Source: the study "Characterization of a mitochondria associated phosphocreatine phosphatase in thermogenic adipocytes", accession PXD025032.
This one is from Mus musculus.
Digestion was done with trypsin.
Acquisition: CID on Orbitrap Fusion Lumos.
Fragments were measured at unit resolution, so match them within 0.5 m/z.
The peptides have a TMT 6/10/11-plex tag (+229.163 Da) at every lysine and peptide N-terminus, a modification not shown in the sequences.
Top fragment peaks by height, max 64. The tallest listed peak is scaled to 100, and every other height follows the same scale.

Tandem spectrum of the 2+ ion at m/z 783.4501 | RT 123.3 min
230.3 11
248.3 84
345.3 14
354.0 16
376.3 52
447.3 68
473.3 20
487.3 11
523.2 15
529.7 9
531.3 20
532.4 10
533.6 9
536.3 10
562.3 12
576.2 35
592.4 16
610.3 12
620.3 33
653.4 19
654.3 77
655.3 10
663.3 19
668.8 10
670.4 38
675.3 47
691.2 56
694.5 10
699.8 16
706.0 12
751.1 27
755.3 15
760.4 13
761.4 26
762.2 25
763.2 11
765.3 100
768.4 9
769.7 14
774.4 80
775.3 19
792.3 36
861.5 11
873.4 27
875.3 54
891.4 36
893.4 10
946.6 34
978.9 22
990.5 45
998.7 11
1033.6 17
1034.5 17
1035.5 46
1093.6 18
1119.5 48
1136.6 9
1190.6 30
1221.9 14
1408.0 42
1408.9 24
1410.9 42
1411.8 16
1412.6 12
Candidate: DQFATVVEAK (prob. 0.99)
Error: -0.6 ppm; Explained intensity: 41%; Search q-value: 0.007; Measured neutral mass: 1564.886 Da; Specificity: one end was not made by the enzyme
Annotation: [(447.3, "y2"), (691.2, "b4"), (875.3, "y6"), (376.3, "y1"), (1119.5, "b8"), (675.3, "y4"), (990.5, "b7"), (792.3, "b5"), (891.4, "b6"), (576.2, "y3"), (946.6, "y7"), (620.3, "b3"), (1190.6, "b9"), (873.4, "b6-H2O"), (473.3, "b2"), (663.3, "a4"), (1093.6, "y8"), (592.4, "a3"), (345.3, "b1"), (1221.9, "y9")]